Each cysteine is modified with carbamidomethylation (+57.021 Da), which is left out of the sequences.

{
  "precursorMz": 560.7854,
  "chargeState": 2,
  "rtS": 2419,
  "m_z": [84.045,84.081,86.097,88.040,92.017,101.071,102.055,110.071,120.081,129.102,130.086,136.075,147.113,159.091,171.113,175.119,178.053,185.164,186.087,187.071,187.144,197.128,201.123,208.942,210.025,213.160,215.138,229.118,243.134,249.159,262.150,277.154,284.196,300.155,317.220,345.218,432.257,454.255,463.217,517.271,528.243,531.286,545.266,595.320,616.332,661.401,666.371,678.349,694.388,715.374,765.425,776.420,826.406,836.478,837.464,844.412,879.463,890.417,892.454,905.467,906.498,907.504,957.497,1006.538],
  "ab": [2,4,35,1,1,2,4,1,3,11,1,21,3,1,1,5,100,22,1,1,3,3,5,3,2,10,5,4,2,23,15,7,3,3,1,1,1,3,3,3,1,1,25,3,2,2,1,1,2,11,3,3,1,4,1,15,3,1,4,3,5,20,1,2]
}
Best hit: YLEGIPADSR
Reliability: 99%
Other contenders: none found
Modifications: none
Chemical formula: C49H77N13O17
Explained intensity: 39%
Bonds covered: 7 of 9
Protein: Aldo/keto reductase (RAM_26420, A0A9R0NZY6)
Residues the ladder does not order: P6-D8
Labelled peaks: {"84.05": "Imm-E-H2O", "86.10": "Imm-L/I", "88.04": "Imm-D", "102.06": "Imm-E", "136.08": "Imm-Y", "175.12": "y1", "249.16": "a2", "262.15": "y2", "277.15": "b2", "300.16": "int. LEG", "463.22": "b4", "528.24": "y5-NH3", "545.27": "y5", "715.37": "y7", "826.41": "y8-H2O", "844.41": "y8", "957.50": "y9"}

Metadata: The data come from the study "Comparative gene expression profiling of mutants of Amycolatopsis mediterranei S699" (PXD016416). The analysed material came from Amycolatopsis mediterranei S699. Conditions of this sample: material: cells. Proteins were cut into peptides with trypsin. MS used: Q Exactive.